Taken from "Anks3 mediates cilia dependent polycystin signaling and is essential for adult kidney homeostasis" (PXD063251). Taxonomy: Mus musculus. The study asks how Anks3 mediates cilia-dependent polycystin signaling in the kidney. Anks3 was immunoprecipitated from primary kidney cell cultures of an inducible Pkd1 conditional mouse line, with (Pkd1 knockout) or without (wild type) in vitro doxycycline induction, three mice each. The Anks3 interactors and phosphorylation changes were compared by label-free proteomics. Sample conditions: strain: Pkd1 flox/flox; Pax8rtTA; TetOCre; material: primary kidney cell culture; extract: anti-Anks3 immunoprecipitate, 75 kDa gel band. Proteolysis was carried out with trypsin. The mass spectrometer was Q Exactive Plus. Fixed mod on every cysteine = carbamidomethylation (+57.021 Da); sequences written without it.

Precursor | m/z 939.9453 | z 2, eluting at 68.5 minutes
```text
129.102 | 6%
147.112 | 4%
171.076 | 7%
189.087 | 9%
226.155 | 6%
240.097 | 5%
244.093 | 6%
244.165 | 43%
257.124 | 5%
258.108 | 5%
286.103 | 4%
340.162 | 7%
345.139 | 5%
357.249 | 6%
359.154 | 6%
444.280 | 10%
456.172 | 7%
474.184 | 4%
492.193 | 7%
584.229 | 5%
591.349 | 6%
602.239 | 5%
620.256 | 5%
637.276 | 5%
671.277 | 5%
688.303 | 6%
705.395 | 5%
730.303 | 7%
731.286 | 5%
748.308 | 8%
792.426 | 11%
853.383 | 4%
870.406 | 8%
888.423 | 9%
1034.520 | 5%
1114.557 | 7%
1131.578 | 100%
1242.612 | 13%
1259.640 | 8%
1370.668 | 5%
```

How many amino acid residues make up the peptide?
Peptide length = 17 residues.

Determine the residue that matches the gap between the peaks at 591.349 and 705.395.
A residue mass of 114.043, that of asparagine (N), matches the observed gap of 114.046.

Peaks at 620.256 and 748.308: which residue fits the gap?
Taking the difference yields 128.052, in agreement with glutamine (Q), residue mass 128.059.

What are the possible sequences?
- TSSTDQQPNQSNFSLPK	0.99

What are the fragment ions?
y1	147.112
y2	244.165
y3	357.249
y4	444.280
y5	591.349
y6	705.395
y7	792.426
y9	1034.520
y10	1131.578
y11	1259.640
b2	189.087
b5	492.193
b6	620.256
b7	748.308
y1-H2O	129.102
y2-H2O	226.155
y10-NH3	1114.557
y11-NH3	1242.612
y12-NH3	1370.668
b2-H2O	171.076
b3-H2O	258.108
b4-H2O	359.154
b5-H2O	474.184
b6-H2O	602.239
b7-H2O	730.303
b7-NH3	731.286
internal-DQ	244.093
internal-QQ	257.124
internal-QPN	340.162
internal-TDQ	345.139
internal-PNQSNF	688.303

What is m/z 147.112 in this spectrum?
At m/z 147.112: y1, corresponding to the last residue (K), charge 1+.

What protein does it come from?
Rab11 family-interacting protein 1 (Rab11fip1, Q9D620), residues 280 to 296.